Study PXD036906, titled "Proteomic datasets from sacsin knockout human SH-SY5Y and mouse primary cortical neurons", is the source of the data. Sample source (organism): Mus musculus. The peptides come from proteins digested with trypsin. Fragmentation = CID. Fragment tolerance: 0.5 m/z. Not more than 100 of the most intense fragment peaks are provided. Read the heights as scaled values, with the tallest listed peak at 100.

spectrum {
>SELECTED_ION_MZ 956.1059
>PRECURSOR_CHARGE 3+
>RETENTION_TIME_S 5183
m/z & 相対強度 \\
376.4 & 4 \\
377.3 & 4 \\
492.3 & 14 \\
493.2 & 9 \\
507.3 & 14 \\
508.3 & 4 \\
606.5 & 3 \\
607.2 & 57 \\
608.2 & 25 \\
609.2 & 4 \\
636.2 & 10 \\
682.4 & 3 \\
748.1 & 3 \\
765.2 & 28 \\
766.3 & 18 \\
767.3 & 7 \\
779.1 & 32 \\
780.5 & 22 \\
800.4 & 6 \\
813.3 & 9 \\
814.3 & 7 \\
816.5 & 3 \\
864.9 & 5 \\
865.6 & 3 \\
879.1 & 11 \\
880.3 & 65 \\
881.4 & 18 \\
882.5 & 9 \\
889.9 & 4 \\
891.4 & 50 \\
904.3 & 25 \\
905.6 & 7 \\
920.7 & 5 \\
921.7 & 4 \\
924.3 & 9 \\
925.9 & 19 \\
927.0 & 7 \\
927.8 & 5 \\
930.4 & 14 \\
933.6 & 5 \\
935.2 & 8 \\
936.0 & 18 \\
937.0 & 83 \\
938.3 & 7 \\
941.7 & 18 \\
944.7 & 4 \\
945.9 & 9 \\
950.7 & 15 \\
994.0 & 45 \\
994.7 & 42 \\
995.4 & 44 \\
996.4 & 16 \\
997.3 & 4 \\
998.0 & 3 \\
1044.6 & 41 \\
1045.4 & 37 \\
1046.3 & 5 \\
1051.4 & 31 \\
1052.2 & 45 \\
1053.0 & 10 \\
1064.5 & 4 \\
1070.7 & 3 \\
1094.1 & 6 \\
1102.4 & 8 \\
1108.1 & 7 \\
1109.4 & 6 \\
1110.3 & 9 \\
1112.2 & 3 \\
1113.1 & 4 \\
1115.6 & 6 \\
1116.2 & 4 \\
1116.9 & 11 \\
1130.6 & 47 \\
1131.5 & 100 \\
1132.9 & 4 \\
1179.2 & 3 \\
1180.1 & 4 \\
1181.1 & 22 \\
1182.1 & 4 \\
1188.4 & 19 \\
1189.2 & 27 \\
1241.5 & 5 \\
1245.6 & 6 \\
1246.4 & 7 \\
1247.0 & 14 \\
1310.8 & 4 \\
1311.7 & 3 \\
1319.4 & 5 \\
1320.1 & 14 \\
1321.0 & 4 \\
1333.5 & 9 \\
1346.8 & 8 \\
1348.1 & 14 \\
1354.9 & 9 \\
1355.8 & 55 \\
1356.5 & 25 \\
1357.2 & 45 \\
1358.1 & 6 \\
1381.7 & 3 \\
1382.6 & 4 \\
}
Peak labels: y2 (507.3); y3 (636.2); y4 (765.2); y5 (880.3); y6 (995.4); y7 (1110.3); y8 (1241.5); y13²⁺ (1044.6); y15²⁺ (1130.6); y16²⁺ (1188.4); y17²⁺ (1245.6); b1 (377.3); b2 (492.3); b3 (607.2); b5 (779.1); b10²⁺ (813.3); b11²⁺ (879.1); b13²⁺ (994.0); b14²⁺ (1051.4); y2 isotope (508.3); b3 isotope (608.2); y5 isotope (881.4); y6 isotope (996.4)
ID: [+229.1629]-FDDGDVTEC[+57.0215]K[+229.1629]MDDDEEMK[+229.1629] (very strong, 99%)
Modifications: a TMT 6/10/11-plex tag on the N-terminus, carbamidomethylation on C9, a TMT 6/10/11-plex tag on K10 and a TMT 6/10/11-plex tag on K18; Formula: C110[13C]12H191N24[15N]3O45S3; Theoretical neutral mass: 2865.2963 Da; Precursor mass error: -0.2 ppm; Share of listed intensity explained: 35%; Bond coverage: 11 of 17; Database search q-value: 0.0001; Order not fixed by the main ion series: G4-D5, V6-K10, M17-K18